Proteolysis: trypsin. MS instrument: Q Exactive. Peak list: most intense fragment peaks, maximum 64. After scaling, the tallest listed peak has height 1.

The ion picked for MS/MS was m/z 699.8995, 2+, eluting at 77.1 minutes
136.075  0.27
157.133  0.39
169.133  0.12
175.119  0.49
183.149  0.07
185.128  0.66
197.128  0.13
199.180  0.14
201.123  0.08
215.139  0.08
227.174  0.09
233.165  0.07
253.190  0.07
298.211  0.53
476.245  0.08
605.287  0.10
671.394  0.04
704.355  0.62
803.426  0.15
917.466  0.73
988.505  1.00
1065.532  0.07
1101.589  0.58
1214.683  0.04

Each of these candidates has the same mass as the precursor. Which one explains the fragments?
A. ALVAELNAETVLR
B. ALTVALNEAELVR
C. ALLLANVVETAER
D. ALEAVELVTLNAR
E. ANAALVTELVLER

Candidate C, ALLLANVVETAER.

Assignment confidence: 0.99
Annotated peaks: 175.119 y1, 476.245 y4, 605.287 y5, 704.355 y6, 803.426 y7, 917.466 y8, 988.505 y9, 1101.589 y10, 185.128 b2, 298.211 b3, 157.133 a2, 199.180 internal LL-28, 227.174 internal LL